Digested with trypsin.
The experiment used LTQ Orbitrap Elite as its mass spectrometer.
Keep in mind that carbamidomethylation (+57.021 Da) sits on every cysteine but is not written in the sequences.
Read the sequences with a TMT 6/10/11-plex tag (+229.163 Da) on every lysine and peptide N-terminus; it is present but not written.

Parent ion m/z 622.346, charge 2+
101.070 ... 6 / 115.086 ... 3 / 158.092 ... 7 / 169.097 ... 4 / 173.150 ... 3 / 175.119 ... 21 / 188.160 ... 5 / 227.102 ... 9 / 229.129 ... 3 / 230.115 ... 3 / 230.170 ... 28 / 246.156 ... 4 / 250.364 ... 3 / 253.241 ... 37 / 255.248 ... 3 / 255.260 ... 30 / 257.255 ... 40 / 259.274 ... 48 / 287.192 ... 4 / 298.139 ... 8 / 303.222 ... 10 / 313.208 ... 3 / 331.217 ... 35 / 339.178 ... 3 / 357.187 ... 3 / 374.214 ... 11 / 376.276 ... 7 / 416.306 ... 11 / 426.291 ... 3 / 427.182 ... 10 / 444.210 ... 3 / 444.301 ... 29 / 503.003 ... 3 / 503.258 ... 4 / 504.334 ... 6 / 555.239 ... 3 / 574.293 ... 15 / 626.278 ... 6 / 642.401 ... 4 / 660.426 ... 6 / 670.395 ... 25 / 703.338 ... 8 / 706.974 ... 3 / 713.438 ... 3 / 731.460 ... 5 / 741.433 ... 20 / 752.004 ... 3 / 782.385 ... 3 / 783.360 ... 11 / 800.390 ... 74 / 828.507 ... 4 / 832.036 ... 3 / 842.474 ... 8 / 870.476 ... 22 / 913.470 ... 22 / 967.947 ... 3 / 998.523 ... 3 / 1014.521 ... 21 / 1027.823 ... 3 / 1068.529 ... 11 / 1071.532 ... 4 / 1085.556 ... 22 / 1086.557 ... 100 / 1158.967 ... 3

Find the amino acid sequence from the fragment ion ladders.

Given a precursor m/z of 622.346 and a charge of 2+, the neutral mass equals 1242.677 Da.

The y series is read from the C-terminus and starts from water plus a proton (19.018):
y1 175.119: +156.101 = R
y2 246.156: +71.037 = A
y3 374.214: +128.058 = Q
y4 503.258: +129.044 = E
y5 574.293: +71.035 = A
y6 703.338: +129.045 = E
y7 800.390: +97.052 = P
y8 913.470: +113.080 = L/I
The gap from the last y ion to the whole peptide (MH+) is 330.21, which corresponds to T with the terminal +229.16

b-ion ladder, read starting at the N-terminus, from a single proton (1.007):
b1 331.217: +330.210 = T with the terminal +229.16
b2 444.301: +113.084 = L/I
b4 670.395: +226.094 = tentatively E + P, order unknown
b5 741.433: +71.038 = A
b6 870.476: +129.043 = E
Beyond the last b ion, up to the whole peptide (MH+, less water): 355.20 = unidentified residues

Sequence matched: TIPEAEQAR (theoretical mass 1242.677 Da). These steps cannot tell L from I.

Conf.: high, 99%
Identified fragments: 101.070: imm. Q, 158.092: y1-17, 175.119: y1, 227.102: internal PE, 229.129: y2-17, 230.170: intact tag, 246.156: y2, 298.139: internal PEA, 303.222: a1, 331.217: b1, 357.187: y3-17, 374.214: y3, 416.306: a2, 426.291: b2-18, 427.182: internal PEAE, 444.301: b2, 503.258: y4, 555.239: internal PEAEQ, 574.293: y5, 626.278: internal PEAEQA, 642.401: a4, 670.395: b4, 703.338: y6, 713.438: a5, 741.433: b5, 782.385: y7-18, 783.360: y7-17, 800.390: y7, 870.476: b6, 913.470: y8